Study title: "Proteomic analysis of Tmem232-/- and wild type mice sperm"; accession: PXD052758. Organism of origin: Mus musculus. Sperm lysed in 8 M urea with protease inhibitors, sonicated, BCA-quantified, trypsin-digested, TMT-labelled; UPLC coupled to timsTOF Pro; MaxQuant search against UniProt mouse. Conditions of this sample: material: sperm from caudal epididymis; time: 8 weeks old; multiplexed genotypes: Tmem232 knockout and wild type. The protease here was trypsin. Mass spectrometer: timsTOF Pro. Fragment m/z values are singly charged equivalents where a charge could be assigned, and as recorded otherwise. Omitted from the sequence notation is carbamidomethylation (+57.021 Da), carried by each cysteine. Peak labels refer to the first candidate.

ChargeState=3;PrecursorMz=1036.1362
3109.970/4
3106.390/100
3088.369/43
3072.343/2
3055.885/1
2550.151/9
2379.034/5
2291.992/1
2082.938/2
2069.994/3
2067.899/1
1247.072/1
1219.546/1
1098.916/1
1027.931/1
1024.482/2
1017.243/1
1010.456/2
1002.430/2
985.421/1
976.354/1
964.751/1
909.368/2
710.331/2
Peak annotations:
| m/z | ion |
|---|---|
| 1024.482 | y(9) |
| 2082.938 | b(19) |
| 2291.992 | y(20) |
| 2379.034 | y(21) |
| 3106.390 | precursor |
Leading candidate: QSENVGLSSELNRDTEEGHPQQPSETHT
Est. probability: 0.60
Neutral mass: 3105.387 Da